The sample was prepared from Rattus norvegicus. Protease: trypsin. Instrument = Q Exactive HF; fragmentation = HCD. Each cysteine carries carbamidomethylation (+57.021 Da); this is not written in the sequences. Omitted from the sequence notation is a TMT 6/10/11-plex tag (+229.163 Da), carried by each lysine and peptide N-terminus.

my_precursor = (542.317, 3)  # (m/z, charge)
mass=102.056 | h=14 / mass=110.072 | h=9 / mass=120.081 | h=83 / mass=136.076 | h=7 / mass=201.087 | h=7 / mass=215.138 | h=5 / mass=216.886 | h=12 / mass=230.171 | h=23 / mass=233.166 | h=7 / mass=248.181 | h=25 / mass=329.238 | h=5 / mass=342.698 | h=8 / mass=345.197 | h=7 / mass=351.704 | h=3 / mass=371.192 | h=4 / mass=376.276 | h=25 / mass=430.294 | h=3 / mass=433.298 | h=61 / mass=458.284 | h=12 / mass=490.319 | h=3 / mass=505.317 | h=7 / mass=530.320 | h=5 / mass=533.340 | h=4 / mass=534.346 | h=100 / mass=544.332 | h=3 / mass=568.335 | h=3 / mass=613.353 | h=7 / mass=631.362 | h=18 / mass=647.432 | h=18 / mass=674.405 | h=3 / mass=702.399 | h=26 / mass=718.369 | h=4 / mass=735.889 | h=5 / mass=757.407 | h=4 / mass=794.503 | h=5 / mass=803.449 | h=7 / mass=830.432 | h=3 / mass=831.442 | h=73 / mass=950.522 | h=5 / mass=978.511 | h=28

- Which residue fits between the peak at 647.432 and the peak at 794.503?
  The spacing of 147.071 matches phenylalanine (F), whose residue mass is 147.068.

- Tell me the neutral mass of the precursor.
  The value is 1623.929 Da, the product of (m/z − 1.00728) and 3.

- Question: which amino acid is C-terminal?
  Lysine (K).

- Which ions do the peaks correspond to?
  376.28 y1 +K, 433.30 y2 +G, 534.35 y3 +T, 647.43 y4 +I, 794.50 y5 +F, 329.24 b1 +V, 530.32 b4 +SGG, 631.36 b5 +T, 702.40 b6 +A, 831.44 b7 +E, 978.51 b8 +F, 613.35 b5-H2O, 674.41 a6, 803.45 a7, 950.52 a8, 201.09 internal AE, 215.14 internal IT, 102.06 imm E, 120.08 imm F, 230.17 cleaved tag

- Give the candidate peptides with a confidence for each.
  VSGGTAEFITGK
Confidence: 99%

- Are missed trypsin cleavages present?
  The peptide contains none.

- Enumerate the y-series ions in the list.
  y1, y2, y3, y4 and y5.

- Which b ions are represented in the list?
  b1, b4, b5, b6, b7 and b8.